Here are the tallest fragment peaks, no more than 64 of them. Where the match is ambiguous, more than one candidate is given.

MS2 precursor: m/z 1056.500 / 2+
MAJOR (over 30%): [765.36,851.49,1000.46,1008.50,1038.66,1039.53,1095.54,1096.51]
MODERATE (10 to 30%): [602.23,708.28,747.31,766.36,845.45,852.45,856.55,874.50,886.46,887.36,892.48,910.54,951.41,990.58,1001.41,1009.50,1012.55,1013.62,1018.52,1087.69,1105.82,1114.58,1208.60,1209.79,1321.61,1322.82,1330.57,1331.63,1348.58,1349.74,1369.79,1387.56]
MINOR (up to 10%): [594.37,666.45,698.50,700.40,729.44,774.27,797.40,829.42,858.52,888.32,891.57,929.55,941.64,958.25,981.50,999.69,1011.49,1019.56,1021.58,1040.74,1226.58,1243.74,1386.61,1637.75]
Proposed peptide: FQAESYGSQDLGEGLAAAAAR
Conf.: very likely
Calculated mass: 2110.9920 Da | Share of listed intensity explained: 30% | Cleavages seen: 6 of 20 | Protein: Enoyl-CoA hydratase/isomerase family protein (MXAN_6608, Q1CXZ7) | Species: Myxococcus xanthus | Residues the ladder does not order: F1-Y6, G7-Q9, G14-R21
Fragment ions:
- 700.40: y(8)
- 829.42: y(9)
- 886.46: y(10)
- 999.69: y(11)
- 1114.58: y(12)
- 1386.61: y(15)
- 1226.58: b(11)
- 708.28: b(6)-H2O
- 765.36: b(7)-H2O
- 1095.54: b(10)-H2O
- 1208.60: b(11)-H2O
- 698.50: a(6)
- 1096.51: b(10)-H2O isotope
- 1209.79: b(11)-H2O isotope

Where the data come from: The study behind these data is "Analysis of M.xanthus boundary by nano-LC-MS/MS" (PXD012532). The sample analysed here came from Myxococcus xanthus DK 1622. Sample details: strain: DK1622; material: colony cells from interaction zone; medium: CTT agar (1.5%); pairing: wild type with wild type (non-boundary); genotype: wild type. The digesting enzyme was trypsin. Setup: LTQ Orbitrap Velos, CID. Low-resolution MS/MS; allow 0.5 m/z on fragment masses.